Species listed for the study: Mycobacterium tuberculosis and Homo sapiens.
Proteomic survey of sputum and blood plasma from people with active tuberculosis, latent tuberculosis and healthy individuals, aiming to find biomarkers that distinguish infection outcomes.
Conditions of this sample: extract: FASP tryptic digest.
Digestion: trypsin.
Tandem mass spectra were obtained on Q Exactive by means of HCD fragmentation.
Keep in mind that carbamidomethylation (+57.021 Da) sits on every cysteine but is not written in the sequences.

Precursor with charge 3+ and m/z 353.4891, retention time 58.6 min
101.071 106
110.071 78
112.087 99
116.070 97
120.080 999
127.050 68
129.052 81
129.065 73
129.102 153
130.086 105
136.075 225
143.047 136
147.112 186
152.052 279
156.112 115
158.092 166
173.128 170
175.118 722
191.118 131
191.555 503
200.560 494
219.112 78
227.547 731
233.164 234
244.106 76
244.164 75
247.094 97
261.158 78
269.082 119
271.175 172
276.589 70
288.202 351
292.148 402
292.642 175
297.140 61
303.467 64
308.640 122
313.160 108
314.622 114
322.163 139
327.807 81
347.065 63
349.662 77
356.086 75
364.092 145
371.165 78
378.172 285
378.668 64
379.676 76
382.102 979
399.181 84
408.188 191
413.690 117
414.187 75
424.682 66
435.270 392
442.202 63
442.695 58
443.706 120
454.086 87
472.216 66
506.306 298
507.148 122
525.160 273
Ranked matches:
#1 DGAGDVAFIR + a calcium ion in place of two protons (+37.947 Da) (site open), probability 0.90
Taxon: Homo sapiens
Matched peaks: y1 175.12 | y2 288.20 | y3 435.27 | y4 506.31 | y6^2+ 379.68 | y7^2+ 408.19 | y8^2+ 443.71 | y9^2+ 472.22 | b5 454.09 | y1-17 158.09 | y2-17 271.18 | y6-17^2+ 371.17 | y7-18^2+ 399.18 | R-17 immonium 112.09 | F immonium 120.08